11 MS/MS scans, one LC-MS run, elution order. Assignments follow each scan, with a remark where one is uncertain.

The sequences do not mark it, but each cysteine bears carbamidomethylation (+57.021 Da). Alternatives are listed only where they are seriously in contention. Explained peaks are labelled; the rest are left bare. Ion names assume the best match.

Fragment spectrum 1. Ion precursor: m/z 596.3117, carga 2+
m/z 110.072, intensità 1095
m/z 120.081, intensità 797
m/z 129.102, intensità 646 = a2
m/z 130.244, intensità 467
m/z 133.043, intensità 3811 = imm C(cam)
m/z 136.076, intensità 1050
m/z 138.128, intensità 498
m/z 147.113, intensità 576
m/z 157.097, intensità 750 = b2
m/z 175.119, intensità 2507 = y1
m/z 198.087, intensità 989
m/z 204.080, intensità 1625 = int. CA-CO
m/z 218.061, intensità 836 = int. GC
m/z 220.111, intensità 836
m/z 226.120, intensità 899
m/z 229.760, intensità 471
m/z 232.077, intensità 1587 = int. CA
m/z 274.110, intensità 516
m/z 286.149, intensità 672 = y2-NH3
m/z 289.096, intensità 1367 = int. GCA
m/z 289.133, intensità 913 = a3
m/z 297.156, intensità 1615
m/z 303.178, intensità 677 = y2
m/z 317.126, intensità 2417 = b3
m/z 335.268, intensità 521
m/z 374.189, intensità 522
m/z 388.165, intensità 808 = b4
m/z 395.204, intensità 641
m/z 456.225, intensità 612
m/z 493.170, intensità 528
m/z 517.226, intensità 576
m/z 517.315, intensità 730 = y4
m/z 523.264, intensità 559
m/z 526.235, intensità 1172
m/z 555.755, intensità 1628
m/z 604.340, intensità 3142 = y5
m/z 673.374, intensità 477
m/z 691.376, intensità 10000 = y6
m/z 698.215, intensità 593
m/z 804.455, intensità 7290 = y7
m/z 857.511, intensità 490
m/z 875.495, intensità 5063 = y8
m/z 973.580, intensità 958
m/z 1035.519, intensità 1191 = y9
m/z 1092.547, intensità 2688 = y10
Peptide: VGCALSSTIQR 0.99

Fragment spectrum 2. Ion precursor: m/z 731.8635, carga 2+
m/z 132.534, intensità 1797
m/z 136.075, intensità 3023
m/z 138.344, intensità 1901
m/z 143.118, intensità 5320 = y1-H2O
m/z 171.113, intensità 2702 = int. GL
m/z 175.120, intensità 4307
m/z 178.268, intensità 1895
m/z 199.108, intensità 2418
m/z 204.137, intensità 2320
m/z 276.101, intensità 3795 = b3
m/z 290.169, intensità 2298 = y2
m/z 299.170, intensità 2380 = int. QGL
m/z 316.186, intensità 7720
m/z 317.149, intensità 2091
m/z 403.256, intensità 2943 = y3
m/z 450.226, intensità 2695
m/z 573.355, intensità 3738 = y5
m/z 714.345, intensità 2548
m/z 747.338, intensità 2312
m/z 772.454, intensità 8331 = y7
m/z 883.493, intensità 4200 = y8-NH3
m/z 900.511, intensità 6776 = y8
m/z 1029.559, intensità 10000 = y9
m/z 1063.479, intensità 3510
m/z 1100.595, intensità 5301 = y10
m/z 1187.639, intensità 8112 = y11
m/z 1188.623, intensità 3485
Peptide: AGM(ox)SAEQAQGLLEK(me) 0.50 / AGM(ox)SAEQAQGLLE(me)K 0.40
Positional isomers that this scan does not fully resolve.

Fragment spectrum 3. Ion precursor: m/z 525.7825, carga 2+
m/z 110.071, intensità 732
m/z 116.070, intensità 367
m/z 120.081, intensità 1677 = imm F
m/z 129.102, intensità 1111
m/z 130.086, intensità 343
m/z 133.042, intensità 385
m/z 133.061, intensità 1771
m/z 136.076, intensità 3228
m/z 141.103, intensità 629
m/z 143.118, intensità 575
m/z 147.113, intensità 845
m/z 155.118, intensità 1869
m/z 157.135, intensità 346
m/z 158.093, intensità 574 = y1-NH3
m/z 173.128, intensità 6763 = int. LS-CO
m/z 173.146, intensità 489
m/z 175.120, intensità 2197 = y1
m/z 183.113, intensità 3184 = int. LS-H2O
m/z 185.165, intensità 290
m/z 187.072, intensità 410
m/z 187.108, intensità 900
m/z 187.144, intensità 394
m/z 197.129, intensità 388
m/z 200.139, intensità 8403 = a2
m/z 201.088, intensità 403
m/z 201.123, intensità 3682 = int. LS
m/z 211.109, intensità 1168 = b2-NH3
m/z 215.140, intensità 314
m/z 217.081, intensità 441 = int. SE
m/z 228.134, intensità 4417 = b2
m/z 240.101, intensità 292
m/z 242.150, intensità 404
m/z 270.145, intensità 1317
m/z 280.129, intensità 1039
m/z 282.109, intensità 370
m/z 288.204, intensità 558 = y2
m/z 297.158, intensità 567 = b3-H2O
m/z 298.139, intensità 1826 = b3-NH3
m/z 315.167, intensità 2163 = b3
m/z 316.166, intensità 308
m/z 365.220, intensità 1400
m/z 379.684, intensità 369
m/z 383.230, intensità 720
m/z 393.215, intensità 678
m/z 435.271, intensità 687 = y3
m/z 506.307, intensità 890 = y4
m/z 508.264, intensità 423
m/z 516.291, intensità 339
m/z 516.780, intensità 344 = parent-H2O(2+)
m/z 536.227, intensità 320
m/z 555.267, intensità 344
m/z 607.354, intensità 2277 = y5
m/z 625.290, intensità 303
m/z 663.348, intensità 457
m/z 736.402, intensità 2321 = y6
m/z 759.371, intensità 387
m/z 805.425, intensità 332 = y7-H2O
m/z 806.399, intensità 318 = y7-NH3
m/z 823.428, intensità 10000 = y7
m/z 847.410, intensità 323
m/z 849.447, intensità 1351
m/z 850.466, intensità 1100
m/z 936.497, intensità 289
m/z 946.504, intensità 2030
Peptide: NLSETAFIR 0.99

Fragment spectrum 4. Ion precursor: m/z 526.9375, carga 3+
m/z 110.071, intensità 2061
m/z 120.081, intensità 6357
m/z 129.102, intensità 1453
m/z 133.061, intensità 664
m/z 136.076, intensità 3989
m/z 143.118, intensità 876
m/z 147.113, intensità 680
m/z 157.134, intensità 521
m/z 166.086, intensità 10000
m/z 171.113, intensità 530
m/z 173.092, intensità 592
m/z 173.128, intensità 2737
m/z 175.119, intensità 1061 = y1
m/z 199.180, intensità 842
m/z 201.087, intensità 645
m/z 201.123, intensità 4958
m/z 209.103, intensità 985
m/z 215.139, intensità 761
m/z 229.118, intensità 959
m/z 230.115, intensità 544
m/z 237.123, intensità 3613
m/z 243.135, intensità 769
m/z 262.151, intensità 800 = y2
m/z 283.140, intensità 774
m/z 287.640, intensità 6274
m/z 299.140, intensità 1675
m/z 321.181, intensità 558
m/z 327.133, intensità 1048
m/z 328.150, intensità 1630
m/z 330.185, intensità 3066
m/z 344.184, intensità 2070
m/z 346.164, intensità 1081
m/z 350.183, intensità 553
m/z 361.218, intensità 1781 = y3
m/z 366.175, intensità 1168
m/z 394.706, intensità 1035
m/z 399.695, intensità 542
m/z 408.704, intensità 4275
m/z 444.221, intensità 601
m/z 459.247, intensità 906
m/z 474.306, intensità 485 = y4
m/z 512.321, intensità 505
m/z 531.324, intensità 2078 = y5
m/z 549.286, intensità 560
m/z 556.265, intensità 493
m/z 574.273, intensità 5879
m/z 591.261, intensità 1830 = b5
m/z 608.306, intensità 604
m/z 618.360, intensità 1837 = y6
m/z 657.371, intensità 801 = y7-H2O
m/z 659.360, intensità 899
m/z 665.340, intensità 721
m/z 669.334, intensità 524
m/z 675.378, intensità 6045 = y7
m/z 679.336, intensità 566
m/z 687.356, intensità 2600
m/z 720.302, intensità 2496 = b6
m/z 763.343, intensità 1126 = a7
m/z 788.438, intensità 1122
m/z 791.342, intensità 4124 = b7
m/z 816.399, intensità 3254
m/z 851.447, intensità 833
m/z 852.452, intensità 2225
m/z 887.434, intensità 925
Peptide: KMMAD(me)EALGSGLVSR 0.60 / K(me)MMADEALGSGLVSR 0.25 / none of these 0.15
Positional isomers that this scan does not fully resolve.

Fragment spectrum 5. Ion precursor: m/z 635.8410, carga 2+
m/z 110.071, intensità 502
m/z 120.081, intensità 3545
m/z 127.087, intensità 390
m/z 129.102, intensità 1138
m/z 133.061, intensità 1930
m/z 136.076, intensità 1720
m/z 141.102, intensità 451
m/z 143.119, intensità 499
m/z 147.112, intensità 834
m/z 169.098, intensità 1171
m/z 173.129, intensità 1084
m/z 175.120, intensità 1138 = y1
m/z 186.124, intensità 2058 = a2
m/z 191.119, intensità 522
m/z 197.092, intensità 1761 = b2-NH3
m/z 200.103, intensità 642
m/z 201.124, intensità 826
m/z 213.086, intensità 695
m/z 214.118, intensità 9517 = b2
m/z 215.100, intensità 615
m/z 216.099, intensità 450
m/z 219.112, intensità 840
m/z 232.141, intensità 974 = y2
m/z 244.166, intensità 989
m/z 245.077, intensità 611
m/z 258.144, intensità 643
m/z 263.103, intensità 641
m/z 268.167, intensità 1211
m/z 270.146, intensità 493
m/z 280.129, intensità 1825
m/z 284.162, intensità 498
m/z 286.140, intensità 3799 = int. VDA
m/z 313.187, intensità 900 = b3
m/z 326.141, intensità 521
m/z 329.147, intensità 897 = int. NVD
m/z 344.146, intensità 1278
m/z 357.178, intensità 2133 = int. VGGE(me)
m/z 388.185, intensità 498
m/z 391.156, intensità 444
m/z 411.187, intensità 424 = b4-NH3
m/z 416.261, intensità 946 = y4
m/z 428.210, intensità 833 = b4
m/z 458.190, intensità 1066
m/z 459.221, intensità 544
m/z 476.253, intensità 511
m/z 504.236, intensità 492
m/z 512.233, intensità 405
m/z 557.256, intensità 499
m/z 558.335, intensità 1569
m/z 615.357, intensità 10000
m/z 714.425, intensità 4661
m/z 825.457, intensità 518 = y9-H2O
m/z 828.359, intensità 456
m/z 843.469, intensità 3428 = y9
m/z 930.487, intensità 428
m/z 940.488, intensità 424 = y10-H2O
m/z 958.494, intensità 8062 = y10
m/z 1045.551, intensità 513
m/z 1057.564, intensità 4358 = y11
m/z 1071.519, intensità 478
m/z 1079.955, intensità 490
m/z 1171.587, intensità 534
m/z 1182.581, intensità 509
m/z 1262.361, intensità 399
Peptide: VNVDAVGGE(me)ALGR 0.80 / none of these 0.20

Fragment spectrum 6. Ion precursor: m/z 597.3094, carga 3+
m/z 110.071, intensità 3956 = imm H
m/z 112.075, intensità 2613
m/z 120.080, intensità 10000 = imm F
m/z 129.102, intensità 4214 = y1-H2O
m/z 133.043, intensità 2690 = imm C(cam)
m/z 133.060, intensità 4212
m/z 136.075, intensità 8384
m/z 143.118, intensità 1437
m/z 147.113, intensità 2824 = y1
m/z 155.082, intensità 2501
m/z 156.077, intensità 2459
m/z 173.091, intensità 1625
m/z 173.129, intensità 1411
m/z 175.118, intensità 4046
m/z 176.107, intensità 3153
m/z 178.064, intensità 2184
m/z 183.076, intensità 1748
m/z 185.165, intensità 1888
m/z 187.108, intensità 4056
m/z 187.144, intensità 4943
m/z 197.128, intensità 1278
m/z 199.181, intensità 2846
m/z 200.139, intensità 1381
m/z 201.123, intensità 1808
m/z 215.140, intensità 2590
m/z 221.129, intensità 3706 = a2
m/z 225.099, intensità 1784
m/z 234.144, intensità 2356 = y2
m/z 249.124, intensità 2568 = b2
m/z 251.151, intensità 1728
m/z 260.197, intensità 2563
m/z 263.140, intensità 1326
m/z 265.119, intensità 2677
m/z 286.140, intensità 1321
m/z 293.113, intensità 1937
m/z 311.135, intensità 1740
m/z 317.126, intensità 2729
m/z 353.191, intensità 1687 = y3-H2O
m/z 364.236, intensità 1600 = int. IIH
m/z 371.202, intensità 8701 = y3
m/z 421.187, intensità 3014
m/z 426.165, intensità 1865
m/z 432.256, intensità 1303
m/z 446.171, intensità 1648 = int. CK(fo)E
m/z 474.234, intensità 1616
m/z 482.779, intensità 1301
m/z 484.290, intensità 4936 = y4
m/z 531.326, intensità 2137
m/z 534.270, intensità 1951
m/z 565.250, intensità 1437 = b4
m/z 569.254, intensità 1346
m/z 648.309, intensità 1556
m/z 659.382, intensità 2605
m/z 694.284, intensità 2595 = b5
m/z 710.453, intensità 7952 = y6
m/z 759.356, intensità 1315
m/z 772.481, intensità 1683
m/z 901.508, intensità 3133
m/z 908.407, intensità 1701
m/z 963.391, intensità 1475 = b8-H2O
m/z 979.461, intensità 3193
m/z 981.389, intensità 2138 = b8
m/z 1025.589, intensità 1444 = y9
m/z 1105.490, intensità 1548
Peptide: FTCK(fo)EATDVIIIHSK 0.40 / (fo)-FTCKEATDVIIIHSK 0.30 / none of these 0.30
Positional isomers that this scan does not fully resolve.

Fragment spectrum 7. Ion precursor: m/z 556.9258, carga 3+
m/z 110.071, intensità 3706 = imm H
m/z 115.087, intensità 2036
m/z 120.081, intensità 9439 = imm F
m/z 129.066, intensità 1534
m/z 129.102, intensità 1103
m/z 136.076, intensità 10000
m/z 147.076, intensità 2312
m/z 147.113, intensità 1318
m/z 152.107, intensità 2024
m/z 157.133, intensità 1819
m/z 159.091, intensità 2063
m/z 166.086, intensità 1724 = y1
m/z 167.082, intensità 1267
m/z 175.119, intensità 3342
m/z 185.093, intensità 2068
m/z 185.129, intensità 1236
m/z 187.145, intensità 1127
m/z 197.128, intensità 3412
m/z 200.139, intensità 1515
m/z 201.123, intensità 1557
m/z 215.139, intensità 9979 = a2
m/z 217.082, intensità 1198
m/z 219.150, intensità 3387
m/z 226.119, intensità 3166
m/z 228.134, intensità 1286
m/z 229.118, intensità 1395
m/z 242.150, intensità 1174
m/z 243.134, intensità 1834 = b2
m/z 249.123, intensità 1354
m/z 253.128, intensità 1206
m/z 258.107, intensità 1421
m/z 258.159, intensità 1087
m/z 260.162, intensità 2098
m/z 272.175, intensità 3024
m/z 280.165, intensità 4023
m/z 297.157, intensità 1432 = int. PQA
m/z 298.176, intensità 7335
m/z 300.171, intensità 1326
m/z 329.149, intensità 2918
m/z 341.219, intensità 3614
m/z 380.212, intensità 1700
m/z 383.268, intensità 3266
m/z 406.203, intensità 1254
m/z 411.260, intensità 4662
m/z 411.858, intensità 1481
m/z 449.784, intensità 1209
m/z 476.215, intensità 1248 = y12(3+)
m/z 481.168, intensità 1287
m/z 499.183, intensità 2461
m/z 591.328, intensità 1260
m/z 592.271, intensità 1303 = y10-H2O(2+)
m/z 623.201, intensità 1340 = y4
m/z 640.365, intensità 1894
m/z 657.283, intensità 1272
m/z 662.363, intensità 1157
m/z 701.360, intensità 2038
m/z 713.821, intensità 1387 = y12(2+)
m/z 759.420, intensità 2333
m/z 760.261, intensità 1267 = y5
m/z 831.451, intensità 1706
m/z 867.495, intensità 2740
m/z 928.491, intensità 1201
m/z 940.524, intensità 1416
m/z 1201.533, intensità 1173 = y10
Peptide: ELPQASGLLHHCCF 0.70 / none of these 0.30

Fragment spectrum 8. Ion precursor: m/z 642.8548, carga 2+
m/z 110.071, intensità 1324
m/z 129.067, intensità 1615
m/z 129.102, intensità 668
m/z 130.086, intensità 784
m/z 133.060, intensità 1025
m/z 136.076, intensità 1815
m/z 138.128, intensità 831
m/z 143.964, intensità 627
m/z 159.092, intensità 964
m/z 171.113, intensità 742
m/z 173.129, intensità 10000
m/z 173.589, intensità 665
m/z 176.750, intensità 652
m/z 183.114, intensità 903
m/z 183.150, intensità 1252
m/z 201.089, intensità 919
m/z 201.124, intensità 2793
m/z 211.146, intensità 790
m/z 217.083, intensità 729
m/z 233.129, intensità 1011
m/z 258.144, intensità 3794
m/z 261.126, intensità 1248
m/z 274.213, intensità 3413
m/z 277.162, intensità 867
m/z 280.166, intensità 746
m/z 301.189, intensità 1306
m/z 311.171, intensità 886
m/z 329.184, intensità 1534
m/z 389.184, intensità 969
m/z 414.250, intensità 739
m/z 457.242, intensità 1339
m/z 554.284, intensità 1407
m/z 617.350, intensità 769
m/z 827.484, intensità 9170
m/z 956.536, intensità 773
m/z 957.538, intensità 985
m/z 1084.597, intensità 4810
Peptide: no reliable match

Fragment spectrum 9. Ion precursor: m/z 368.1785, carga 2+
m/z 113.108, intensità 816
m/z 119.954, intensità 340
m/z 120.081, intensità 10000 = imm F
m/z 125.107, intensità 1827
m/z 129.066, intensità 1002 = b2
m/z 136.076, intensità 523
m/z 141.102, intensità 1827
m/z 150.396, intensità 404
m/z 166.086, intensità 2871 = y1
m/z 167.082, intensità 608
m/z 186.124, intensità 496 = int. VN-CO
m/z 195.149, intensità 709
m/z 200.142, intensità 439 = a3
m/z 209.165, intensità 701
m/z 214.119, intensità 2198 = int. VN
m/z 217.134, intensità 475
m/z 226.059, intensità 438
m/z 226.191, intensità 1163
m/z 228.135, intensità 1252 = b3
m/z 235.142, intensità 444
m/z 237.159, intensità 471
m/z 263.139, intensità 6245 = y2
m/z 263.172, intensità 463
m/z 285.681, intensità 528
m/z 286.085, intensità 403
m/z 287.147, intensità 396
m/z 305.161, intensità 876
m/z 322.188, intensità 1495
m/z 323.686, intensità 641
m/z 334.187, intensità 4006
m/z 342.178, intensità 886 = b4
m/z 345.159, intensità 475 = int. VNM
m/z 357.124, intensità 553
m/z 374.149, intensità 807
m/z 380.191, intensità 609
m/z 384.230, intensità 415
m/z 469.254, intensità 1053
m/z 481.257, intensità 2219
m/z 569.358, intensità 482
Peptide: GAVNMPF 0.95

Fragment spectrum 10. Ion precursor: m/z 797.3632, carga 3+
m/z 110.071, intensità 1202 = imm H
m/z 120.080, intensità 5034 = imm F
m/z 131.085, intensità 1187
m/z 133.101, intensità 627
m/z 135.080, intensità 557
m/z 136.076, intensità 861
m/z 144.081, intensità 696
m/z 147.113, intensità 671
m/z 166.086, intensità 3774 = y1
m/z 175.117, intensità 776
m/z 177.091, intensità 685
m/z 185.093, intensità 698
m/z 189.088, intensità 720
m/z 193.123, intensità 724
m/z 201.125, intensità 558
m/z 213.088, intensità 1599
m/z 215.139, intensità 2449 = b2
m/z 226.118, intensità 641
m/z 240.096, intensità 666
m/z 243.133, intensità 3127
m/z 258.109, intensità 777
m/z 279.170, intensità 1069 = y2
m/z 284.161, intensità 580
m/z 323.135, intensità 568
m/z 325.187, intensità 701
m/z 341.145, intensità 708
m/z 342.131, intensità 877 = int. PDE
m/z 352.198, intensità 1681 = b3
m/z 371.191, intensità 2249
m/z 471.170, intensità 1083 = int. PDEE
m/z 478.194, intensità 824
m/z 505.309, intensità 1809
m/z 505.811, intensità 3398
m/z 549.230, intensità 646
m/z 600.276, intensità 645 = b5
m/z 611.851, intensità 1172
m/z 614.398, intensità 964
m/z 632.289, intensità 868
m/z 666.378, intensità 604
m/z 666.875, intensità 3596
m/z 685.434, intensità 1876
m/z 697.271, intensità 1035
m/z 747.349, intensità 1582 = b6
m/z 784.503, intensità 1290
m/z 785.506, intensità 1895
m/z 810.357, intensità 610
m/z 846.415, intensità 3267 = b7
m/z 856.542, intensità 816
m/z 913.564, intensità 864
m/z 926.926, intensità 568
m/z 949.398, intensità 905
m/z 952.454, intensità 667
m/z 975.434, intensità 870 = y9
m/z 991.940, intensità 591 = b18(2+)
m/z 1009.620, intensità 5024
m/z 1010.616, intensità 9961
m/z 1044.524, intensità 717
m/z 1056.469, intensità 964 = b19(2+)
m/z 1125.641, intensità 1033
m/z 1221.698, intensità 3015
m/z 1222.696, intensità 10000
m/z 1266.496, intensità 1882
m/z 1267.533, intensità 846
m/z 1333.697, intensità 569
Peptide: TIHM(ox)TFVPDEEVGGHQGMELF 0.90

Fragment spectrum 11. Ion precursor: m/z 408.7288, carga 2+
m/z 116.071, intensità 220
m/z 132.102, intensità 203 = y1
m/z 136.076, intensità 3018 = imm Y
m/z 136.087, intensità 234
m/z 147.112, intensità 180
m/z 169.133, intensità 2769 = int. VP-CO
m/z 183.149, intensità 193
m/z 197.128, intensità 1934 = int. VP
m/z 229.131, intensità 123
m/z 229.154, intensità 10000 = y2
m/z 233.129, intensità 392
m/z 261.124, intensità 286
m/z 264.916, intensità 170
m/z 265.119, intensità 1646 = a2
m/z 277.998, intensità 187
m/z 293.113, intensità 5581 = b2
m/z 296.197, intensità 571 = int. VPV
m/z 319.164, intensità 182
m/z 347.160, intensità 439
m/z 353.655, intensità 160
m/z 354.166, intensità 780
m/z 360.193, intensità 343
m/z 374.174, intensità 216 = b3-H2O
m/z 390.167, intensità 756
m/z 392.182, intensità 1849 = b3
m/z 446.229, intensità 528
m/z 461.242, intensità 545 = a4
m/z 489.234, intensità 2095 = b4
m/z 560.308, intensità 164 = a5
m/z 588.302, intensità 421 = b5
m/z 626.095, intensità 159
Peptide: YEVPVPL 0.95

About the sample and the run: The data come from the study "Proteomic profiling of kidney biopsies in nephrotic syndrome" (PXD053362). Sample species: Homo sapiens. Kidney biopsies from children and adults with idiopathic nephrotic syndrome, classified as minimal change disease or focal segmental glomerulosclerosis across three age groups, were laser-microdissected into glomeruli and tubulointerstitium and analysed by label-free proteomics. The aim was to find proteomic patterns related to histological pattern and age. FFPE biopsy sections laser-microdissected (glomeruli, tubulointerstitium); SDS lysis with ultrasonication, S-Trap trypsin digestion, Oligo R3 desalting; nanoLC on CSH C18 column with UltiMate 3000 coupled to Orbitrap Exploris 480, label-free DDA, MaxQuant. The sample: material: laser-microdissected kidney biopsy tissue (FFPE); clinical group: idiopathic nephrotic syndrome. The sample was digested using trypsin. Spectra from Orbitrap Exploris 480, fragmentation method HCD.